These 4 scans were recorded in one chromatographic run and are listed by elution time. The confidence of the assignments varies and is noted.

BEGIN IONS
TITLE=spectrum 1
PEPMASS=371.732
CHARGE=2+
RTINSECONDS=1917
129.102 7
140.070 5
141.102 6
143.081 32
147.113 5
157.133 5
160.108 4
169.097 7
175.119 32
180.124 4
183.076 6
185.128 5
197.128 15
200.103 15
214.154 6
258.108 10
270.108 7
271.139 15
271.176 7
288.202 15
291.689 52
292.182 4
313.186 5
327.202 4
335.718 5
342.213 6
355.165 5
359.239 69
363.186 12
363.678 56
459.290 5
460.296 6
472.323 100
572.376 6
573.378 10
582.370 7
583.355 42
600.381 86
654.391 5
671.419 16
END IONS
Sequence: AAQLAIR (very likely)
Cleavages seen: 6 of 6 | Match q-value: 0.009 | Protein: Large ribosomal subunit protein eL32 (RPL32, P62910) | Observed mass: 741.449 Da
Peak annotations:
143.081 b2
157.133 internal LA-CO
175.119 y1
185.128 internal LA
200.103 internal AQ
271.139 b3
271.176 y2-NH3
288.202 y2
292.182 y5-NH3^2
313.186 internal AQL
342.213 y3-NH3
359.239 y3
472.323 y4
583.355 y5-NH3
600.381 y5
654.391 y6-NH3
671.419 y6

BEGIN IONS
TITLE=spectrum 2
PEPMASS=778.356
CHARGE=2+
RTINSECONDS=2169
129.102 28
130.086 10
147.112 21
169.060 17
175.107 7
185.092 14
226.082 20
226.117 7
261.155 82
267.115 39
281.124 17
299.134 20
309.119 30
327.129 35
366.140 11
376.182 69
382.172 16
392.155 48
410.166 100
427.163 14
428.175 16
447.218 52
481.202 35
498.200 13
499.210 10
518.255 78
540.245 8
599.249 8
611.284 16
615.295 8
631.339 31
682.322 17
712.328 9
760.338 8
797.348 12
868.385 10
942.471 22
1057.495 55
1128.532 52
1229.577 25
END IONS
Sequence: unknown
Observed mass: 1554.697 Da

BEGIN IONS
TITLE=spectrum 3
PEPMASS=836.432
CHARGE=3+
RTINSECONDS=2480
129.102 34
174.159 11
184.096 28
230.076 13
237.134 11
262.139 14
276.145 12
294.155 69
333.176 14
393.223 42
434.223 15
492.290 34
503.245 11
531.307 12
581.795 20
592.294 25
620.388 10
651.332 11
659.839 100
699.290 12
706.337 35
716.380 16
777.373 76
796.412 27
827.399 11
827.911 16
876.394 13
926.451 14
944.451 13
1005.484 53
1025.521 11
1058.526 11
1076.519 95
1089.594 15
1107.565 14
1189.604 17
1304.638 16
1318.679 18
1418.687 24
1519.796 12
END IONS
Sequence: not identified
Observed mass: 2506.274 Da

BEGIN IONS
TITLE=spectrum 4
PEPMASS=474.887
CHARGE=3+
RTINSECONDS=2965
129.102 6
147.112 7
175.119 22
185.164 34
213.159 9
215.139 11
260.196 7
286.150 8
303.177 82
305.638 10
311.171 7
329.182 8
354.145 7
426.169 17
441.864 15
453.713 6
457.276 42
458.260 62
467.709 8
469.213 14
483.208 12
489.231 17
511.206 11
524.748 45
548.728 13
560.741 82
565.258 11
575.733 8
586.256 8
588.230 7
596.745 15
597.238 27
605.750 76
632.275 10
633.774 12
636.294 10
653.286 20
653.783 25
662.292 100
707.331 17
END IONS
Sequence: unidentified
Observed mass: 1421.639 Da

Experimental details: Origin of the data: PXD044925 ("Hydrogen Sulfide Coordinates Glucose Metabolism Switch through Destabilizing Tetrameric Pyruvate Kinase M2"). The sample was obtained from Homo sapiens. The digest was prepared with trypsin. Fragmentation by HCD.